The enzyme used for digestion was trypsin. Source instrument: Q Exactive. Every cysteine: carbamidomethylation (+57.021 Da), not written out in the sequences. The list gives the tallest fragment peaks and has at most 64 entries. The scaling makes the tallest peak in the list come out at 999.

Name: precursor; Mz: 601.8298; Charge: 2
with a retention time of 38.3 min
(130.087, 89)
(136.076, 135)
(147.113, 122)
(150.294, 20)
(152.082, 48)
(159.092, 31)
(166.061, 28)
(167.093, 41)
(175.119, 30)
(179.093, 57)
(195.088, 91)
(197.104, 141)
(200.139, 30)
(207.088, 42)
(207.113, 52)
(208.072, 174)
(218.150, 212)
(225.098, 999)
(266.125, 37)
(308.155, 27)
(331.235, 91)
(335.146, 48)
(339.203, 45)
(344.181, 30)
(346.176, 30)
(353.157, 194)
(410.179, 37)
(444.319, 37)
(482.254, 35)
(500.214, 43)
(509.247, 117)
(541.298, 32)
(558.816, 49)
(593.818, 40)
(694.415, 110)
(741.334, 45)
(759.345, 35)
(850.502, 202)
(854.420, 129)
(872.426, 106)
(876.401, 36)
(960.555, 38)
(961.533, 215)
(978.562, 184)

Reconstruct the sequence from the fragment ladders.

From precursor m/z 601.8298 and charge 2+, the neutral mass comes to 1201.645 Da.

In the y series, reading runs from the C-terminus and begins at water plus a proton (19.018):
y1 147.113: +128.095 = K
y2 218.150: +71.037 = A
y3 331.235: +113.085 = L/I
y4 444.319: +113.084 = L/I
y6 694.415: +250.096 = a mass that would fit S + Y
y? 850.502: +156.087 = a mass that would fit R, or G + V
y? 978.562: +128.060 = Q
What is left from the last y ion to MH+: 224.09 = a mass that would fit H + S

Beginning at a proton (1.007), read the b ions from the N-terminus:
b2 225.098: +224.091 = a mass that would fit H + S
b3 353.157: +128.059 = Q
b4 410.179: +57.022 = G
b5 509.247: +99.068 = V
b7 759.345: +250.098 = a mass that would fit S + Y
b8 872.426: +113.081 = L/I
Interval from the last b ion to the full peptide (MH+ less H2O): 312.22 = a gap consistent with R + R

Partial sequence: [224.091 Da]QGV[250.098 Da]LLAK. I and L are not distinguished.

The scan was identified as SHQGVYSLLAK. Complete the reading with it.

224.091 = SH (calculated 224.091)
250.098 = YS (calculated 250.095)
The peptide's calculated mass is 1201.646 Da.

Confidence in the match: 0.99
Identified fragments:
mz,ion
130.087,y1-NH3
136.076,Y immonium
147.113,y1
197.104,a2
200.139,y2-H2O
207.088,b2-H2O
218.150,y2
225.098,b2
266.125,internal HQ
331.235,y3
335.146,b3-H2O
353.157,b3
410.179,b4
444.319,y4
509.247,b5
694.415,y6
741.334,b7-H2O
759.345,b7
850.502,y8
854.420,b8-H2O
872.426,b8
960.555,y9-H2O
961.533,y9-NH3
978.562,y9